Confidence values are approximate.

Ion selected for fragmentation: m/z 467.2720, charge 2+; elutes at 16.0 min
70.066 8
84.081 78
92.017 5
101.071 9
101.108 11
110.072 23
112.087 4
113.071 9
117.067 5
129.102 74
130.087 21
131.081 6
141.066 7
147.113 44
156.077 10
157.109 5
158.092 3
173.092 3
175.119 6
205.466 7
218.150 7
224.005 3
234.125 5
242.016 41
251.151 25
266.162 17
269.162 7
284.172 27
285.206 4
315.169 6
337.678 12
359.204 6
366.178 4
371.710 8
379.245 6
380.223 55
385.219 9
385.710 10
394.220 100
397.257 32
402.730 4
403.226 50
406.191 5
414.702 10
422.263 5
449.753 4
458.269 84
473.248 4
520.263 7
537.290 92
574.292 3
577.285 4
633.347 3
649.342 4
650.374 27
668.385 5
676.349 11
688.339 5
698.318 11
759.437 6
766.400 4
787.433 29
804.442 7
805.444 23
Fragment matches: [(84.081, "imm. K-17"), (101.108, "imm. K"), (110.072, "imm. H"), (112.087, "imm. R-17"), (129.102, "y(1)-18"), (130.087, "y(1)-17"), (147.113, "y(1)"), (251.151, "int. LH"), (266.162, "y(2)-18"), (284.172, "y(2)"), (285.206, "b(2)"), (366.178, "int. HDL"), (379.245, "y(3)-18"), (385.219, "b(6)-18(2+)"), (385.710, "b(6)-17(2+)"), (394.220, "b(6)(2+)"), (397.257, "y(3)"), (422.263, "b(3)"), (458.269, "prec-18(2+)"), (520.263, "b(4)-17"), (537.290, "b(4)"), (633.347, "b(5)-17"), (649.342, "y(5)"), (650.374, "b(5)"), (759.437, "a(6)"), (787.433, "b(6)")]
First choice: RKHDLHK
Est. probability: 99%
Chemical formula: C40H68N16O10; Calculated mass: 932.5304 Da; Mass error: -1.1 ppm; Protein match: Small ribosomal subunit protein uS7m (MRPS7, Q9Y2R9); Protein's organism: Homo sapiens; Precursor neutral mass: 932.529 Da; Order taken from the database: R1-K2

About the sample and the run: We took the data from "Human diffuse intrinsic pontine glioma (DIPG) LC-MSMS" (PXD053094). Source organism: Homo sapiens. Sample details: material: anti-Flag immunoprecipitate from whole-cell lysate; extract: Flag affinity pull-down, SDS-PAGE gel bands. The proteins were cleaved with trypsin. Mass spectrometer Q Exactive HF, fragmentation HCD.